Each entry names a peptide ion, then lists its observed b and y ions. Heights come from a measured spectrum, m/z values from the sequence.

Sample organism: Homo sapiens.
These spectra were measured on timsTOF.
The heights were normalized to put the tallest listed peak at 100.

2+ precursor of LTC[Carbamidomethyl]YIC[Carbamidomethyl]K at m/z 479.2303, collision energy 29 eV
[307.143] 52 = y2
[420.228] 100 = y3
[538.233] 43 = b4
[583.291] 71 = y4
[651.317] 40 = b5
[743.321] 60 = y5
[844.369] 50 = y6

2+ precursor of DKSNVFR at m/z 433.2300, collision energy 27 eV
[322.187] 14 = y2
[331.161] 11 = b3
[421.256] 15 = y3
[445.204] 7 = b4
[535.299] 17 = y4
[622.331] 100 = y5
[691.341] 14 = b6

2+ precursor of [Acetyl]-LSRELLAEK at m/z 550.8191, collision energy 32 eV
[243.134] 24 = b2
[276.155] 62 = y2
[347.193] 20 = y3
[399.235] 23 = b3
[460.277] 12 = y4
[528.278] 40 = b4
[573.361] 27 = y5
[641.362] 100 = b5
[702.403] 27 = y6
[754.446] 90 = b6
[825.483] 38 = b7
[954.525] 29 = b8

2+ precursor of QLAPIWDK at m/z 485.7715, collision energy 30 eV
[242.150] 8 = b2
[262.140] 15 = y2
[313.187] 16 = b3
[410.240] 23 = b4
[448.219] 100 = y3
[523.324] 13 = b5
[561.303] 28 = y4
[658.356] 54 = y5
[709.403] 11 = b6
[729.393] 39 = y6
[824.430] 10 = b7
[842.477] 7 = y7